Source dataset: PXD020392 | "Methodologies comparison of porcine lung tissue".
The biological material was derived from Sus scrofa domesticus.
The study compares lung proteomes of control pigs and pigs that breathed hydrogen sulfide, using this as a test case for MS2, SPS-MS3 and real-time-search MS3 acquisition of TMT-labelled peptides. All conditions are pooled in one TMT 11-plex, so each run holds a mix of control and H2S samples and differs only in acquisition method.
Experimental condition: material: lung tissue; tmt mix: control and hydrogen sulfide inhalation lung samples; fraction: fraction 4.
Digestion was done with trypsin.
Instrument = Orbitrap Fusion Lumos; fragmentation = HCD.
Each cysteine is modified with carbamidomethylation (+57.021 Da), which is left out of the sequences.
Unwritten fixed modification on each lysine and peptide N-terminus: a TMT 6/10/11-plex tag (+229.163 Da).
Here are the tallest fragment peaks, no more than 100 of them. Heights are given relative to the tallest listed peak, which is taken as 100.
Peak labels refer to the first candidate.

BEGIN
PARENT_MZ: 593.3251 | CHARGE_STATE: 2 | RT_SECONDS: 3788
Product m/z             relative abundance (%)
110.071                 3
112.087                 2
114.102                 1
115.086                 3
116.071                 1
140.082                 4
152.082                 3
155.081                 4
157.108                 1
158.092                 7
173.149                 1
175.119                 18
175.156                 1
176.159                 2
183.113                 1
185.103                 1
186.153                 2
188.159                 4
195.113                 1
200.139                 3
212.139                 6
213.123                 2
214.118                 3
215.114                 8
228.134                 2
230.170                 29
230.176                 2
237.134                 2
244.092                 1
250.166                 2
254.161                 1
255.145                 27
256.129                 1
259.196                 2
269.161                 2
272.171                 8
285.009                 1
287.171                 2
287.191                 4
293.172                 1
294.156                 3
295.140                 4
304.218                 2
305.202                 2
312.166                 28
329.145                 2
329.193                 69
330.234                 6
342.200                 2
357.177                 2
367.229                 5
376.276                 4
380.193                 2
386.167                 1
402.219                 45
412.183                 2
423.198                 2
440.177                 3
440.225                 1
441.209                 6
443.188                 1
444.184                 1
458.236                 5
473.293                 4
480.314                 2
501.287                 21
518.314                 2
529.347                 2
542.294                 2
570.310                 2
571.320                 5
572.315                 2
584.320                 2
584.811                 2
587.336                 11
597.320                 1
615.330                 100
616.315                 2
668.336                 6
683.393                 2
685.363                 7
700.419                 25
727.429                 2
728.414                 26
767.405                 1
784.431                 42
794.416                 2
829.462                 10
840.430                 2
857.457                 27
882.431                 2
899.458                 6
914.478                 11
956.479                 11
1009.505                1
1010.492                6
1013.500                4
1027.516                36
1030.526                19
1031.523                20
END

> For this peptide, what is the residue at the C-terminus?
The residue is arginine (R).

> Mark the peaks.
{"y1": 175.119, "y2": 272.171, "y3": 329.193, "y4": 458.236, "y5": 571.320, "y6": 685.363, "y7": 784.431, "y8": 899.458, "b1": 287.191, "b2": 402.219, "b3": 501.287, "b4": 615.330, "b5": 728.414, "b6": 857.457, "b7": 914.478, "y1-H2O": 157.108, "y1-NH3": 158.092, "y2-H2O": 254.161, "y2-NH3": 255.145, "y3-NH3": 312.166, "y4-H2O": 440.225, "y4-NH3": 441.209, "y6-NH3": 668.336, "y7-NH3": 767.405, "y8-NH3": 882.431, "b4-H2O": 597.320, "b6-NH3": 840.430, "a1": 259.196, "a3": 473.293, "a4": 587.336, "a5": 700.419, "a6": 829.462, "p-H2O++": 584.320, "p-NH3++": 584.811, "internal GP": 155.081, "internal NI-CO": 200.139, "internal VN": 214.118, "internal NI": 228.134, "internal DVN": 329.145, "internal NIE": 357.177, "immonium R-NH3": 112.087, "whole tag": 230.170}

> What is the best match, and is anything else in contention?
GDVNIEGPR
Confidence: high, 99%
Could also be: none